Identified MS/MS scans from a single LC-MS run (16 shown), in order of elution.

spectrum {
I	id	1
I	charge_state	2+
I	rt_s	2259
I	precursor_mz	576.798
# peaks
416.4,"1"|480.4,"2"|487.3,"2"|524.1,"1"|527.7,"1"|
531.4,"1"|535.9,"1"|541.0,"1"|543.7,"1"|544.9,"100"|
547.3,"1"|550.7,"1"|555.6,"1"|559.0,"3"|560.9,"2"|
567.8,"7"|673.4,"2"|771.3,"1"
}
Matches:
- [TMT6plex]-SAVGEGM[Oxidation]TR (confidence 90%)
Monoisotopic mass: 1151.5808 Da | Taxon: Paratrimastix pyriformis
Labelled peaks: 567.8 [prec-H2O++], 673.4 [b5]

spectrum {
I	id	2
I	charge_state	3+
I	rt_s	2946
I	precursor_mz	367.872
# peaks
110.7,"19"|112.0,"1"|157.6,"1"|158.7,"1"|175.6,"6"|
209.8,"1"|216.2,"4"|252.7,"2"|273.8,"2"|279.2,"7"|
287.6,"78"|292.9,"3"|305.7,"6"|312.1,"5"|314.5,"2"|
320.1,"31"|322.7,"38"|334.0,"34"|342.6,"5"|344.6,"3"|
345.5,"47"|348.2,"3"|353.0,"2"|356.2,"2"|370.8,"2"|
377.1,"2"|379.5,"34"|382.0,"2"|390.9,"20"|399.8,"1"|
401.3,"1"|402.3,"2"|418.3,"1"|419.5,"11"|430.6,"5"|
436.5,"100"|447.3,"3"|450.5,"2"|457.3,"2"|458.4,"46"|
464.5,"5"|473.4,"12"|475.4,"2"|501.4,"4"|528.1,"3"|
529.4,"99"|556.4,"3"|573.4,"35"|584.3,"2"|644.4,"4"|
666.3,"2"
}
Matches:
- [TMT6plex]-DIAHNFR (confidence 99%)
Monoisotopic mass: 1100.5930 Da
Labelled peaks: 287.6 [y4++], 322.7 [y5++], 334.0 [b4++], 379.5 [y6++], 390.9 [b5++], 436.5 [y3], 458.4 [b2], 464.5 [b6++], 501.4 [a3], 529.4 [b3], 556.4 [y4-NH3], 573.4 [y4], 644.4 [y5]

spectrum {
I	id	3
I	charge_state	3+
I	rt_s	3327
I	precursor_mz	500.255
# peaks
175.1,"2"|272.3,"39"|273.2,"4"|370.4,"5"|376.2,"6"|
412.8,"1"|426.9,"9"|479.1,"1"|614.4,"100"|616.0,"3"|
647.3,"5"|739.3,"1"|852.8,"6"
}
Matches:
- [TMT6plex]-NEHEIPYDPR (confidence 90%)
Monoisotopic mass: 1497.7415 Da | Taxon: Paratrimastix pyriformis
Labelled peaks: 175.1 [y1], 272.3 [y2], 370.4 [b4++], 426.9 [b5++], 614.4 [b8++], 647.3 [y5], 739.3 [b4]

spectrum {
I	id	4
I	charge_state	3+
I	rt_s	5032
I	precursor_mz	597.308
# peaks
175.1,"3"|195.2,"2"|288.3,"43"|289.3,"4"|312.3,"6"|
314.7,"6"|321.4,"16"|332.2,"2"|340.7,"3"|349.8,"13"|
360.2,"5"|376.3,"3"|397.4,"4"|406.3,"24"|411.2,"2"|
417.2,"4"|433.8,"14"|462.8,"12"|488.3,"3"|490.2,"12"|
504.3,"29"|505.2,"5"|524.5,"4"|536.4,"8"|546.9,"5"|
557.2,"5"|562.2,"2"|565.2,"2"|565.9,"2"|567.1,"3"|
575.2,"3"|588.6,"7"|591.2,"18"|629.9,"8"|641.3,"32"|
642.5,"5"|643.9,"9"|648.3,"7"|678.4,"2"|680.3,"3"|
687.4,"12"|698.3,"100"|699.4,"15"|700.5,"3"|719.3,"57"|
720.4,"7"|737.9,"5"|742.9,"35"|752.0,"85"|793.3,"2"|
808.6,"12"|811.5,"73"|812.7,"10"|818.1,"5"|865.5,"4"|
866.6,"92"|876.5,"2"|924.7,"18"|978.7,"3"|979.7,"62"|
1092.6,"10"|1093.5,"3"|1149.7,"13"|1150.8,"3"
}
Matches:
- [TMT6plex]-EEC[Carbamidomethyl]AFIIGHSEIR (confidence 99%)
Monoisotopic mass: 1788.9032 Da | Taxon: Paratrimastix pyriformis
Labelled peaks: 175.1 [y1], 288.3 [y2], 321.4 [y5++], 349.8 [y6++], 406.3 [y7++], 417.2 [y3], 433.8 [b5++], 462.8 [y8++], 488.3 [b2], 490.2 [b6++], 504.3 [y4], 505.2 [y4 iso1], 536.4 [y9++], 546.9 [b7++], 641.3 [y5], 642.5 [y5 iso1], 643.9 [b9++], 648.3 [b3], 687.4 [b10++], 698.3 [y6], 699.4 [y6 iso1], 719.3 [b4], 720.4 [b4 iso1], 742.9 [b11-H2O++], 752.0 [b11++], 808.6 [b12++], 811.5 [y7], 812.7 [y7 iso1], 866.6 [b5], 924.7 [y8], 979.7 [b6], 1092.6 [b7], 1093.5 [b7 iso1], 1149.7 [b8], 1150.8 [b8 iso1]

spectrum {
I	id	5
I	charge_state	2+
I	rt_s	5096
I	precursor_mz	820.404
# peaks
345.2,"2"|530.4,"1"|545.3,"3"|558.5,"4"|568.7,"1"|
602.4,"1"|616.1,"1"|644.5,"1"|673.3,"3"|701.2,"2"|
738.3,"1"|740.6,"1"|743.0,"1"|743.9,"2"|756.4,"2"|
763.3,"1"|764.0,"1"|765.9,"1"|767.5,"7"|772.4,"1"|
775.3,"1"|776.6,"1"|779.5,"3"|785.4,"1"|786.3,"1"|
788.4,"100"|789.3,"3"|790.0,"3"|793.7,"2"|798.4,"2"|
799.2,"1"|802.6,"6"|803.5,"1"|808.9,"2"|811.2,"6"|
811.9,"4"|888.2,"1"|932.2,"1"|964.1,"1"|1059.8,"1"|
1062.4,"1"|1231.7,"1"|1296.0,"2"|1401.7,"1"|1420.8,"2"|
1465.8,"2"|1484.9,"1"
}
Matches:
- [TMT6plex]-DLSVGTM[Oxidation]IAGC[Carbamidomethyl]DR (confidence 90%)
Monoisotopic mass: 1638.7908 Da | Taxon: Paratrimastix pyriformis
Labelled peaks: 545.3 [b3], 802.6 [b6], 803.5 [b6 iso1]

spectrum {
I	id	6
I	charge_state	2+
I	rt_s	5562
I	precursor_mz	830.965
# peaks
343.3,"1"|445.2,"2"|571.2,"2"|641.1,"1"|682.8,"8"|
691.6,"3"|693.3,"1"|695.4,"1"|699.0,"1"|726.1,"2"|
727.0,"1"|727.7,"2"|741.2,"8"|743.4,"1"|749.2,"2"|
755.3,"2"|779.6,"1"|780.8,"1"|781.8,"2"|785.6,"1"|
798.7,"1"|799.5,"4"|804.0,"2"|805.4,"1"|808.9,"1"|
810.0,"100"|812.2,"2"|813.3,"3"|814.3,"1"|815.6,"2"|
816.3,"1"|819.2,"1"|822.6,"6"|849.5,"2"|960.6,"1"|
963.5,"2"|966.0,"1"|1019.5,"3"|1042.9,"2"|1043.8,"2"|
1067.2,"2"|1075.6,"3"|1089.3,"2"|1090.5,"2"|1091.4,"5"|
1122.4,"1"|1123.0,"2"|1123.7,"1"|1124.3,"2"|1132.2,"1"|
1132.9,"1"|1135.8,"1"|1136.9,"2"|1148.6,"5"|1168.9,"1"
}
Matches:
- [TMT6plex]-SQQEFIQPIVSR (confidence 90%)
Monoisotopic mass: 1659.9147 Da | Taxon: Paratrimastix pyriformis
Labelled peaks: 1090.5 [b7]

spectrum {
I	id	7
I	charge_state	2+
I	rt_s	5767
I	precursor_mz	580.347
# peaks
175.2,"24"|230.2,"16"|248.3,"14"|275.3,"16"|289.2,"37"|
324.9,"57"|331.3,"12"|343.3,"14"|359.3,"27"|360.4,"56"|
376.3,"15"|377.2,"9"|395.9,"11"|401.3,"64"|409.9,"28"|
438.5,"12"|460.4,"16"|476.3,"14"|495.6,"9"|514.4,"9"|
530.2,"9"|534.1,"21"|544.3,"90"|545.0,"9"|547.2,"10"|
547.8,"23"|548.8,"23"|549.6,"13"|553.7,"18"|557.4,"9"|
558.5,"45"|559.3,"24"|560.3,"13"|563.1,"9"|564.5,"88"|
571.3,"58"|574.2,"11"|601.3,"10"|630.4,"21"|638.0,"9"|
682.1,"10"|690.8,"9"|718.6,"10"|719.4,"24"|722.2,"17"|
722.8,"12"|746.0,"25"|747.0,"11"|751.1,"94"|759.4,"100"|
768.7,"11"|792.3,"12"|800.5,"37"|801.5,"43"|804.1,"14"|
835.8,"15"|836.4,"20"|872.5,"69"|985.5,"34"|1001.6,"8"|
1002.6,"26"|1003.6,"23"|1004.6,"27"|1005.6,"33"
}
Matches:
- [TMT6plex]-ETVAELLR (confidence 99%)
Monoisotopic mass: 1158.6811 Da | Taxon: Paratrimastix pyriformis
Labelled peaks: 175.2 [y1], 331.3 [a1], 359.3 [b1], 401.3 [y3], 460.4 [b2], 530.2 [y4], 559.3 [b3], 571.3 [prec-H2O++], 601.3 [y5], 630.4 [b4], 759.4 [b5], 801.5 [y7], 872.5 [b6], 985.5 [b7]

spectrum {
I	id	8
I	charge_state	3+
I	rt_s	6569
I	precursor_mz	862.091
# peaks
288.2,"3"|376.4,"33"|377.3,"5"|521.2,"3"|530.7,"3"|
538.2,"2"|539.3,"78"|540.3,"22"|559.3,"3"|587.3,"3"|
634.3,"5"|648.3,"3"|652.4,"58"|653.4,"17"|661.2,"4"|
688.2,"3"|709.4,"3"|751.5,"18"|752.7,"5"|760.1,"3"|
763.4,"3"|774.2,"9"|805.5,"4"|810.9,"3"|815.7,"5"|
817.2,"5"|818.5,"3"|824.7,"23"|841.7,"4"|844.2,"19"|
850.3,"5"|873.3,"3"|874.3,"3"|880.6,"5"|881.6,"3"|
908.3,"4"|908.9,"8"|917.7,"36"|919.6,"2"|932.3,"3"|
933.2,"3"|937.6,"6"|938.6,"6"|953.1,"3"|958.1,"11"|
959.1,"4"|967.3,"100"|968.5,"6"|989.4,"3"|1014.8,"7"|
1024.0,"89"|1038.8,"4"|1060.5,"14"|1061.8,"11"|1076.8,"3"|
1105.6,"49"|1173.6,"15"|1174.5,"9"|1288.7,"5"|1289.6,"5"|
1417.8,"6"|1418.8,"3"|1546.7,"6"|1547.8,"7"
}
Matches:
- [TMT6plex]-EAEEEDGALDEETGEVLYK[TMT6plex] (confidence 99%)
Monoisotopic mass: 2583.2481 Da | Taxon: Paratrimastix pyriformis
Labelled peaks: 376.4 [y1], 377.3 [y1 iso1], 539.3 [y2], 540.3 [y2 iso1], 559.3 [b3], 587.3 [b9++], 652.4 [y3], 653.4 [y3 iso1], 688.2 [b4], 709.4 [b11++], 751.5 [y4], 752.7 [y4 iso1], 774.2 [b12++], 824.7 [b13++], 844.2 [b14-H2O++], 880.6 [y5], 881.6 [y5 iso1], 917.7 [b15++], 919.6 [y6-H2O], 937.6 [y6], 958.1 [b16-H2O++], 967.3 [b16++], 989.4 [b7], 1038.8 [y7], 1060.5 [b8], 1173.6 [b9], 1174.5 [b9 iso1], 1288.7 [b10], 1289.6 [b10 iso1], 1546.7 [b12], 1547.8 [b12 iso1]

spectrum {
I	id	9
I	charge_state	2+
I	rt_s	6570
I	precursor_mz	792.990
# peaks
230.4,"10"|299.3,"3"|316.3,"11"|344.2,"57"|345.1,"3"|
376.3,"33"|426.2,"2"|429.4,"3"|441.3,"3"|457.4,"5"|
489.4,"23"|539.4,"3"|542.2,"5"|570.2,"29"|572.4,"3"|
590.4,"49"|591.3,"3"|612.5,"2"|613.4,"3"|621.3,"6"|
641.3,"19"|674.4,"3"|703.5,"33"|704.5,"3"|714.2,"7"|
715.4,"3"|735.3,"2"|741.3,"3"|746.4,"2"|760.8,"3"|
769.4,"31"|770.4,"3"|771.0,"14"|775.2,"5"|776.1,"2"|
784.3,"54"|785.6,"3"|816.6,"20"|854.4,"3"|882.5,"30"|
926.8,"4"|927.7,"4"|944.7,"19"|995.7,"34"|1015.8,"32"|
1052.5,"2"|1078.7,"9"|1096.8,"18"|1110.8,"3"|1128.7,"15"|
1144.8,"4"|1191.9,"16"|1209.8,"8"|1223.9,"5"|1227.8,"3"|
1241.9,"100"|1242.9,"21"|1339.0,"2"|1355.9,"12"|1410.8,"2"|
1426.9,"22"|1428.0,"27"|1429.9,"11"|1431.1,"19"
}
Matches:
- [TMT6plex]-NPEAQLLTLK[TMT6plex] (confidence 99%)
Monoisotopic mass: 1583.9652 Da | Taxon: Paratrimastix pyriformis
Labelled peaks: 316.3 [a1], 344.2 [b1], 376.3 [y1], 441.3 [b2], 489.4 [y2], 542.2 [a3], 570.2 [b3], 572.4 [y3-H2O], 590.4 [y3], 591.3 [y3 iso1], 613.4 [a4], 621.3 [y9++], 641.3 [b4], 703.5 [y4], 704.5 [y4 iso1], 741.3 [a5], 769.4 [b5], 770.4 [b5 iso1], 784.3 [prec-H2O++], 816.6 [y5], 854.4 [a6], 882.5 [b6], 944.7 [y6], 995.7 [b7], 1015.8 [y7], 1078.7 [b8-H2O], 1096.8 [b8], 1144.8 [y8], 1209.8 [b9], 1241.9 [y9], 1242.9 [y9 iso1]

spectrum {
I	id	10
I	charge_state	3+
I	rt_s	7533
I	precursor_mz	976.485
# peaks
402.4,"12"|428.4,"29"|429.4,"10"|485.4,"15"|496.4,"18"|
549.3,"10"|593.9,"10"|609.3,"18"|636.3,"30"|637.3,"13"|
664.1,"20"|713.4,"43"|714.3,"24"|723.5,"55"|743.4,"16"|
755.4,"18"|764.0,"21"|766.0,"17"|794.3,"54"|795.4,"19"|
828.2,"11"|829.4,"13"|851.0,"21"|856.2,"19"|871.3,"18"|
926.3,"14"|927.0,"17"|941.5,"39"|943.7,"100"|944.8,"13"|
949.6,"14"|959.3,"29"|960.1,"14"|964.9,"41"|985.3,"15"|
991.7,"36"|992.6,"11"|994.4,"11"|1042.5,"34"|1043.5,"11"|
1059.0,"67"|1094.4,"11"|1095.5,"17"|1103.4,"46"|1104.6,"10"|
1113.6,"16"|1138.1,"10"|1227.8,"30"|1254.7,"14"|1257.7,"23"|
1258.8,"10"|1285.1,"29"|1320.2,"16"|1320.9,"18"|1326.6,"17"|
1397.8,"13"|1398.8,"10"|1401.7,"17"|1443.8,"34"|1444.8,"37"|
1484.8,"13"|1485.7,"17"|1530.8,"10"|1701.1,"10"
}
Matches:
- [TMT6plex]-VVGPNC[Carbamidomethyl]LGC[Carbamidomethyl]ASVSGLNATFASSM[Oxidation]INR (confidence 99%)
Monoisotopic mass: 2926.4302 Da | Taxon: Paratrimastix pyriformis
Labelled peaks: 402.4 [y3], 428.4 [b2], 429.4 [b2 iso1], 485.4 [b3], 549.3 [y4], 636.3 [y5], 637.3 [y5 iso1], 723.5 [y6], 766.0 [b13++], 794.3 [y7], 795.4 [y7 iso1], 851.0 [b15++], 871.3 [y17++], 941.5 [y8], 943.7 [b17++], 994.4 [b18++], 1042.5 [y9], 1043.5 [y9 iso1], 1095.5 [y10-H2O], 1103.4 [b20++], 1113.6 [y10], 1227.8 [y11], 1254.7 [b23-H2O++], 1257.7 [b10], 1258.8 [b10 iso1], 1320.2 [b24++], 1326.6 [b11-H2O], 1397.8 [y13], 1398.8 [y13 iso1], 1443.8 [b12], 1444.8 [b12 iso1], 1484.8 [y14], 1530.8 [b13]

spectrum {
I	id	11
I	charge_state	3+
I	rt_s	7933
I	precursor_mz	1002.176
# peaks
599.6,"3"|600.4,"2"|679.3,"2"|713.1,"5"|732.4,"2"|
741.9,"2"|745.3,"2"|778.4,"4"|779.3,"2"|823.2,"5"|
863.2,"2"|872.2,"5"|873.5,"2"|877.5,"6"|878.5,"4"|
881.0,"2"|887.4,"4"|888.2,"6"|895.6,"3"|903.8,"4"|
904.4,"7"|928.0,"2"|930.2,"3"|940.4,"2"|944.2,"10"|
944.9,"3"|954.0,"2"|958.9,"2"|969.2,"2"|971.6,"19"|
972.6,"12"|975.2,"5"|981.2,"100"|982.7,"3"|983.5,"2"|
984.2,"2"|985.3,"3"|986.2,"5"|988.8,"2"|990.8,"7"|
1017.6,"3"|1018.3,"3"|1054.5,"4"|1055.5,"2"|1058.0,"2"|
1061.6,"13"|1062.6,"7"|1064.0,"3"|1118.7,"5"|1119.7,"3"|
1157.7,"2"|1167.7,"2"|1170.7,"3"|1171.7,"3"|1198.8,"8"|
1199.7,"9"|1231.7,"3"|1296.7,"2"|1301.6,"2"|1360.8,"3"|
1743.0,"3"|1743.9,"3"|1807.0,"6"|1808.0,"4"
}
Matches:
- [TMT6plex]-FGMNVVLAHPEGYELM[Oxidation]PEVIETAGR (confidence 99%)
Monoisotopic mass: 3003.5037 Da | Taxon: Paratrimastix pyriformis
Labelled peaks: 679.3 [b4], 713.1 [b11++], 778.4 [b5], 779.3 [b5 iso1], 823.2 [b13++], 877.5 [b6], 878.5 [b6 iso1], 944.2 [b15++], 971.6 [y9], 1017.6 [b16++], 1061.6 [b8], 1062.6 [b8 iso1], 1118.7 [y10], 1119.7 [y10 iso1], 1198.8 [b9], 1231.7 [y11], 1360.8 [y12], 1807.0 [y16], 1808.0 [y16 iso1]

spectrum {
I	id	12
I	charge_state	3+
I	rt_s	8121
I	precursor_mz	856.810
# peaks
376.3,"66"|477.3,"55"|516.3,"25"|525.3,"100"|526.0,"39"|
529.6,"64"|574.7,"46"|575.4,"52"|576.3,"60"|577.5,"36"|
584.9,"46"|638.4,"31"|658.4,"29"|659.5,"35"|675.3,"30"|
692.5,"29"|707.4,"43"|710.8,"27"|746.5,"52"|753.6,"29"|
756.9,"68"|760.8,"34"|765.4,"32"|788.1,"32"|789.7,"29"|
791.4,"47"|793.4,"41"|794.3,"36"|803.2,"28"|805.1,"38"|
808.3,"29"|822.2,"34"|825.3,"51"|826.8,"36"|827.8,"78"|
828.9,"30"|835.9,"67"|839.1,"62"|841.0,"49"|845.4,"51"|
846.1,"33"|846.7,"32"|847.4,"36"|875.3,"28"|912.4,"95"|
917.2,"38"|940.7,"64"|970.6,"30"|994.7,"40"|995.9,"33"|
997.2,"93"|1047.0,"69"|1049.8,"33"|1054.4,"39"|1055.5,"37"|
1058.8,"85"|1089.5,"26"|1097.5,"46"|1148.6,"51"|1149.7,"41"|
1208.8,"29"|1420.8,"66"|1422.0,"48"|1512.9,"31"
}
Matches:
- [TMT6plex]-FYSVVSHVPAETFEGLVTK[TMT6plex] (confidence 99%)
Monoisotopic mass: 2567.4041 Da | Taxon: Paratrimastix pyriformis
Labelled peaks: 376.3 [y1], 477.3 [y2], 525.3 [b7++], 574.7 [b8++], 576.3 [y3], 710.8 [y11++], 746.5 [y5], 760.8 [y12++], 808.3 [b5-NH3], 825.3 [b5], 847.4 [b13++], 875.3 [y6], 912.4 [b6 or b14++], 940.7 [b15++], 997.2 [b16++], 1047.0 [b17++], 1097.5 [b18++], 1148.6 [b8], 1149.7 [b8 iso1], 1420.8 [y11], 1422.0 [y11 iso1]

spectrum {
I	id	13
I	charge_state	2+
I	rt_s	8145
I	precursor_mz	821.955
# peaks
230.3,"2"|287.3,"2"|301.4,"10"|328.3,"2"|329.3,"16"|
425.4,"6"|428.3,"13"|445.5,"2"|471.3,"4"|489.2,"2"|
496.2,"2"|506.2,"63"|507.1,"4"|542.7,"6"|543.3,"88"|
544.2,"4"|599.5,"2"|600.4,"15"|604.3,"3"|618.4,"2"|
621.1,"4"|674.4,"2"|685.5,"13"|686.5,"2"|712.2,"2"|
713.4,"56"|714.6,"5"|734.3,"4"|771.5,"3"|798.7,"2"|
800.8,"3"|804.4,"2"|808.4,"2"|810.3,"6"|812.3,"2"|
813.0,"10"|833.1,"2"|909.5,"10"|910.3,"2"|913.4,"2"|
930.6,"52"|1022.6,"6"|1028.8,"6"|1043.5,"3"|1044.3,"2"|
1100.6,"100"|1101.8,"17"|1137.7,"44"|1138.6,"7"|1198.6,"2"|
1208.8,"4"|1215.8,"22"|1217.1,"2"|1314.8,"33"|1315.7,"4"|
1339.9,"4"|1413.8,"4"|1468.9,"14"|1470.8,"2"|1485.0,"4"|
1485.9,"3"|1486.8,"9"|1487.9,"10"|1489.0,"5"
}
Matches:
- [TMT6plex]-VVDGLPVLDAMER (confidence 99%)
Monoisotopic mass: 1641.8963 Da | Taxon: Paratrimastix pyriformis
Labelled peaks: 301.4 [a1], 329.3 [b1], 428.3 [b2], 489.2 [y4-NH3], 506.2 [y4], 507.1 [y4 iso1], 543.3 [b3], 544.2 [b3 iso1], 600.4 [b4], 604.3 [y5-NH3], 621.1 [y5], 685.5 [a5], 713.4 [b5], 734.3 [y6], 810.3 [b6], 813.0 [prec-H2O++], 909.5 [b7], 910.3 [b7 iso1], 930.6 [y8], 1022.6 [b8], 1043.5 [y9], 1044.3 [y9 iso1], 1100.6 [y10], 1101.8 [y10 iso1], 1137.7 [b9], 1138.6 [b9 iso1], 1208.8 [b10], 1215.8 [y11], 1314.8 [y12], 1315.7 [y12 iso1], 1339.9 [b11], 1468.9 [b12]

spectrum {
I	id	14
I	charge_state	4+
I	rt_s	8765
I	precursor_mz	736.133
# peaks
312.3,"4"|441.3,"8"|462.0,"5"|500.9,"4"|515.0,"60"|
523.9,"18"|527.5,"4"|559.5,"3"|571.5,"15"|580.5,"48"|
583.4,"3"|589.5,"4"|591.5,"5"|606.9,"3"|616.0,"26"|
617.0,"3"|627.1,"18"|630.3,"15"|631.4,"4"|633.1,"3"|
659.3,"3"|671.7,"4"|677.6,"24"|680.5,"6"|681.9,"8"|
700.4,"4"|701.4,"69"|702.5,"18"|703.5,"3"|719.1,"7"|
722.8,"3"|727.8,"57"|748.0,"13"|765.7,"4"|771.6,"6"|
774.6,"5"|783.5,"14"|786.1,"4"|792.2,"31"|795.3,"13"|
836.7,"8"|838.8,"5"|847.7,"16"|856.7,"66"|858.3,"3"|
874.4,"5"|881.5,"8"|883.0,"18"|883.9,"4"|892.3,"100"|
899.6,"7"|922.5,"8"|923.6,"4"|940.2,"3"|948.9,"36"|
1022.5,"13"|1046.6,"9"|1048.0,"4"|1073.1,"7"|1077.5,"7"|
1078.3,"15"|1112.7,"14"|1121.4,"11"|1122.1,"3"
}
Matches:
- [TMT6plex]-LDTAAPTFLAEQTTAQMPWVLDHR (confidence 99%)
Monoisotopic mass: 2940.5007 Da | Taxon: Paratrimastix pyriformis
Labelled peaks: 312.3 [y2], 523.9 [b8++], 559.5 [b3], 571.5 [y14+++], 580.5 [b9++], 616.0 [b10++], 630.3 [b4], 631.4 [b4 iso1], 677.6 [y11++], 701.4 [b5], 702.5 [b5 iso1], 727.8 [y12++], 748.0 [y19+++], 792.2 [y13++], 795.3 [b13++ or y21+++], 847.7 [y14-H2O++], 856.7 [y14++], 883.0 [y15-H2O++], 892.3 [y15++], 899.6 [b7], 922.5 [y7], 923.6 [y7 iso1], 948.9 [y16++], 1022.5 [y17++], 1046.6 [b8], 1121.4 [y19++]

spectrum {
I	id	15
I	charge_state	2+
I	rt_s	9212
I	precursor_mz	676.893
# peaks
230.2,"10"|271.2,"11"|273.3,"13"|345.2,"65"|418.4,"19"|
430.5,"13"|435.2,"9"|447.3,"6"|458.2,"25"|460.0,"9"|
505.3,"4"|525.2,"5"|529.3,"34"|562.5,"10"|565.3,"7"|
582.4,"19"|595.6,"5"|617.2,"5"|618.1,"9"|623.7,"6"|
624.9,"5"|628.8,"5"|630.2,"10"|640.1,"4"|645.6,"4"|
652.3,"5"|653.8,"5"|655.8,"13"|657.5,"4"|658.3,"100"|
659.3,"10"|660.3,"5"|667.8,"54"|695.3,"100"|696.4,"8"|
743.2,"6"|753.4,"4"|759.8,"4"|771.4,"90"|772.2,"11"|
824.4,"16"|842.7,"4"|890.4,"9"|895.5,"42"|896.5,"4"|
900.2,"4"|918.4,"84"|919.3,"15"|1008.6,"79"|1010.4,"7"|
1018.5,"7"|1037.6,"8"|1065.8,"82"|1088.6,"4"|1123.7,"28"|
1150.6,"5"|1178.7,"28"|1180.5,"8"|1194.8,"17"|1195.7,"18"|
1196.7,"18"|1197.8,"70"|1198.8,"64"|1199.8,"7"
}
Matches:
- [TMT6plex]-DLAELFFIR (confidence 99%)
Monoisotopic mass: 1351.7703 Da | Taxon: Paratrimastix pyriformis
Labelled peaks: 271.2 [y2-NH3], 345.2 [b1], 435.2 [y3], 458.2 [b2], 529.3 [b3], 565.3 [y4-NH3], 582.4 [y4], 658.3 [b4], 659.3 [b4 iso1], 667.8 [prec-H2O++], 695.3 [y5], 696.4 [y5 iso1], 753.4 [b5-H2O], 771.4 [b5], 772.2 [b5 iso1], 824.4 [y6], 895.5 [y7], 896.5 [y7 iso1], 918.4 [b6], 919.3 [b6 iso1], 1008.6 [y8], 1037.6 [a7], 1150.6 [a8], 1178.7 [b8]

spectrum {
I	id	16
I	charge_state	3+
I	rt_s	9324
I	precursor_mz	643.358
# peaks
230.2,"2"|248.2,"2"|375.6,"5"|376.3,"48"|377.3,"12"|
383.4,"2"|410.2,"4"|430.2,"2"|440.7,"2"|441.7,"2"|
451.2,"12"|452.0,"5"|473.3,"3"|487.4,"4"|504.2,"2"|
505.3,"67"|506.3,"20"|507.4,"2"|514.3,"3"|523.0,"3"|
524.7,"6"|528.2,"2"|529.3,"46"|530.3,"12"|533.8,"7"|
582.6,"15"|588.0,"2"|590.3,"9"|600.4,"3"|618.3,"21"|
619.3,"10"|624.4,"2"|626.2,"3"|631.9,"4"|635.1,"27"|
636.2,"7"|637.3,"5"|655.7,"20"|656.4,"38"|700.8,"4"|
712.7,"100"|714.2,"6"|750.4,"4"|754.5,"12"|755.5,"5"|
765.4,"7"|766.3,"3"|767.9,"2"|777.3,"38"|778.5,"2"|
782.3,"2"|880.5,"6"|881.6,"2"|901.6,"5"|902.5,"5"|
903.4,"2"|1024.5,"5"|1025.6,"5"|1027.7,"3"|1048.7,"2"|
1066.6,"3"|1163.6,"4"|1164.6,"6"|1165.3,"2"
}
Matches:
- [TMT6plex]-EAVPQFFDFLEK[TMT6plex] (confidence 99%)
Monoisotopic mass: 1927.0497 Da | Taxon: Paratrimastix pyriformis
Labelled peaks: 376.3 [y1], 377.3 [y1 iso1], 430.2 [b2], 451.2 [b6++], 487.4 [y2-H2O], 505.3 [y2], 506.3 [y2 iso1], 514.3 [y6++], 529.3 [b3], 530.3 [b3 iso1], 582.6 [b8++], 588.0 [y7++], 600.4 [y3-H2O], 618.3 [y3], 619.3 [y3 iso1], 655.7 [b9++], 712.7 [b10++], 754.5 [b5], 755.5 [b5 iso1], 777.3 [b11++], 880.5 [y5], 881.6 [y5 iso1], 901.6 [b6], 1163.6 [b8]

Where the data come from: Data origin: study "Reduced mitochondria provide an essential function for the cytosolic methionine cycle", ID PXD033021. The sample comes from Paratrimastix pyriformis. Experimental condition: material: cells; tmt channels: differential centrifugation subcellular fractions (LOPIT). The peptides result from digestion with trypsin. The measurements used Orbitrap Fusion as the mass spectrometer and CID for fragmentation. The fragment scans are low resolution (about ±0.5 m/z).